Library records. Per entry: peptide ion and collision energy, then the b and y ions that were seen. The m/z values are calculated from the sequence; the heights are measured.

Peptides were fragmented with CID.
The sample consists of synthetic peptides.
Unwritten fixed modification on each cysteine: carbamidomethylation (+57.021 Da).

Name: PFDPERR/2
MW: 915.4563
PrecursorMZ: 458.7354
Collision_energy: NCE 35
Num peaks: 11
175.119 410 y1+
245.128 60 b2+
279.161 999 y4++
331.220 320 y2+
336.675 90 y5++
360.155 509 b3+
410.209 60 y6++
557.315 410 y4+
586.251 250 b5+
672.342 30 y5+
742.352 230 b6+

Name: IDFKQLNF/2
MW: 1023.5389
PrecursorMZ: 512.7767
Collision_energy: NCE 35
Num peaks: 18
166.086 200 y1+
229.118 450 b2+
280.129 330 y2+
325.187 10 y5++
373.216 40 b6++
376.187 130 b3+
393.213 80 y3+
398.721 80 y6++
430.237 410 b7++
456.235 80 y7++
504.282 749 b4+
521.272 30 y4+
632.340 160 b5+
649.367 260 y5+
745.424 569 b6+
796.435 999 y6+
859.467 519 b7+
911.462 220 y7+

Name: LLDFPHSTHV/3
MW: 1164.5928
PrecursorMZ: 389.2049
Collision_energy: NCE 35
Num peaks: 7
227.175 100 b2+
339.172 90 y6++
412.706 40 y7++
470.220 999 y8++
524.764 20 b9++
526.762 260 y9++
677.337 20 y6+

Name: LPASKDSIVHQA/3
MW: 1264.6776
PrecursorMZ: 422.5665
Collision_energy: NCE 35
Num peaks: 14
211.144 30 b2+
218.114 10 y2+
327.682 10 y6++
355.172 40 y3+
385.196 999 y7++
406.729 410 b8++
449.243 20 y8++
454.241 60 y4+
492.759 150 y9++
497.308 10 b5+
524.793 60 b10++
528.278 380 y10++
567.325 20 y5+
576.804 390 y11++

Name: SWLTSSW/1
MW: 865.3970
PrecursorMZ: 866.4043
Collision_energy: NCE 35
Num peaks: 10
274.119 169 b2+
292.129 65 y2+
379.161 52 y3+
387.203 130 b3+
480.209 363 y4+
488.250 441 b4+
575.282 376 b5+
593.293 376 y5+
662.314 999 b6+
779.372 39 y6+

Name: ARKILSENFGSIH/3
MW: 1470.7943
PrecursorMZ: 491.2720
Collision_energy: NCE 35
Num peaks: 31
156.077 490 y1+
228.146 40 b2+
235.166 50 b4++
269.161 130 y2+
280.645 50 y5++
291.708 80 b5++
335.224 40 b6++
337.666 60 y6++
356.193 150 y3+
399.745 250 b7++
402.188 20 y7++
413.214 999 y4+
445.704 70 y8++
456.767 190 b8++
469.325 160 b4+
502.246 40 y9++
530.301 220 b9++
558.788 80 y10++
560.283 529 y5+
582.409 230 b5+
602.328 470 b11++
622.835 40 y11++
658.870 659 b12++
669.441 90 b6+
674.326 480 y6+
700.886 70 y12++
798.483 200 b7+
803.368 80 y7+
890.400 110 y8+
912.526 40 b8+
1203.648 20 b11+

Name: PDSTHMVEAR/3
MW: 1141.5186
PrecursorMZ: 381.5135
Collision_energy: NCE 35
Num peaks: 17
175.119 87 y1+
213.087 130 b2+
246.156 434 y2+
269.616 391 b5++
303.157 348 y5++
335.137 391 b6++
371.687 565 y6++
375.199 999 y3+
422.211 87 y7++
449.192 261 b8++
465.727 608 y8++
474.267 608 y4+
484.711 130 b9++
523.240 739 y9++
538.226 478 b5+
605.308 348 y5+
669.266 43 b6+

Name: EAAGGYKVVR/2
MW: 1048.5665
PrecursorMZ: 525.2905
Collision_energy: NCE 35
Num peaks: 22
175.119 30 y1+
201.087 70 b2+
272.124 60 b3+
274.187 30 y2+
329.146 20 b4+
332.711 40 y5++
339.166 10 b7++
361.221 120 y6++
373.256 40 y3+
386.167 30 b5+
388.701 10 b8++
389.732 280 y7++
425.251 999 y8++
438.235 30 b9++
460.769 849 y9++
501.351 569 y4+
549.230 50 b6+
664.414 260 y5+
721.436 320 y6+
778.457 539 y7+
849.494 330 y8+
920.531 20 y9+